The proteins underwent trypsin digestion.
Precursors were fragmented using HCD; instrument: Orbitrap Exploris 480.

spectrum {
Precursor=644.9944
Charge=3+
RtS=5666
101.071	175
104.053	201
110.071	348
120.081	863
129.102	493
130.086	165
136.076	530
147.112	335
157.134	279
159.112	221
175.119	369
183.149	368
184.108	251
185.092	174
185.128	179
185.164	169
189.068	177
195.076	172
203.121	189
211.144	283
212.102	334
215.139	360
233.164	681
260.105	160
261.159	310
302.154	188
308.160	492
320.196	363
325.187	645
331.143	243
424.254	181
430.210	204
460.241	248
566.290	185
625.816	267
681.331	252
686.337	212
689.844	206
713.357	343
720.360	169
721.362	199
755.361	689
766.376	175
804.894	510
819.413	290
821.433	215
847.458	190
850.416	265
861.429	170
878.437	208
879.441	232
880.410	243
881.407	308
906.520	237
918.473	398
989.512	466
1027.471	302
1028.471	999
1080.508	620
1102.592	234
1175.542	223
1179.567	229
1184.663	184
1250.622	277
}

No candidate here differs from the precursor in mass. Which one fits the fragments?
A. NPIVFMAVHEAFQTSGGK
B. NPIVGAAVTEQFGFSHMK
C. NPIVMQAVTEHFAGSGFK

C fits best. Matched ions (b and y): 8 for A, 7 for B and 15 for C.

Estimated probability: 0.99
Peak labels: Imm-Q = 101.071 | Imm-M = 104.053 | Imm-H = 110.071 | Imm-F = 120.081 | y1-18 = 129.102 | y1-17 = 130.086 | y1 = 147.112 | int. PI-28 = 183.149 | a2 = 184.108 | b2-17 = 195.076 | int. PI = 211.144 | b2 = 212.102 | int. MQ = 260.105 | b3-17 = 308.160 | b3 = 325.187 | int. MQA = 331.143 | b4 = 424.254 | int. VMQA = 430.210 | y6 = 566.290 | y12^2 = 625.816 | y13-17^2 = 681.331 | y13^2 = 689.844 | y7 = 713.357 | y14^2 = 755.361 | y15^2 = 804.894 | y8 = 850.416 | y16^2 = 861.429 | y10 = 1080.508 | y11 = 1179.567 | y12 = 1250.622